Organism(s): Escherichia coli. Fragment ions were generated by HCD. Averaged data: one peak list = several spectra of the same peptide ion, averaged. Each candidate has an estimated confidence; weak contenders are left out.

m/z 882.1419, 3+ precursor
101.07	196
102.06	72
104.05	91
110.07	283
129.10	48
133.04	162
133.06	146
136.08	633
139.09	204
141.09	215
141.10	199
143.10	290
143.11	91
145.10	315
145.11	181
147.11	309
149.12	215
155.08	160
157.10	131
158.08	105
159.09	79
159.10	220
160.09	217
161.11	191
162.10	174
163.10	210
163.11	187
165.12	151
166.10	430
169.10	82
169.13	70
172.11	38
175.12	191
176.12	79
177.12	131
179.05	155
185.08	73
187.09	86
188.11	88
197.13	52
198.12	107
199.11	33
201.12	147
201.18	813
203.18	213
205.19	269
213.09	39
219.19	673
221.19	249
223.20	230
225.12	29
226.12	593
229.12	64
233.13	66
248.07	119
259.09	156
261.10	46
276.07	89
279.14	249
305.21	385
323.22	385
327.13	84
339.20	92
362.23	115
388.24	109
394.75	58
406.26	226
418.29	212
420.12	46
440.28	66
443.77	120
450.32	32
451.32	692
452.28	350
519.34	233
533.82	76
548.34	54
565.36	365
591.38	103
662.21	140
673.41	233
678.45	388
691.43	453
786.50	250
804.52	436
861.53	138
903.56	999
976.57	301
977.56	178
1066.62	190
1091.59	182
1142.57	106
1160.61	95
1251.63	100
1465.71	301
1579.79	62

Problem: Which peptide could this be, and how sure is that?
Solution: (+304.21)-TLATIGDN(+0.98)C(+57.02)VDIYPQLNK(+304.21), very high, 99%

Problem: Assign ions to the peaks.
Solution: y(5) (903.56) | y(1) (451.32) | immonium Y (136.08) | b(4) (691.43) | b(5) (804.52) | y(3) (678.45) | tag ion (305.21) | y(2) (565.36) | y(5)^2 (452.28) | b(7) (976.57) | b(11) (1465.71) | b(5)-H2O (786.50) | b(4)-H2O (673.41) | b(2) (519.34) | b(1) (406.26) | immonium Q (101.07) | y(6) (1066.62) | b(8) (1091.59) | b(7) isotope (977.56) | immonium C(cam) (133.04) | b(6) (861.53) | y(5)-NH3^2 (443.77) | b(9) (1251.63) | internal PQL (339.20) | y(6)^2 (533.82) | y(2)-NH3 (548.34)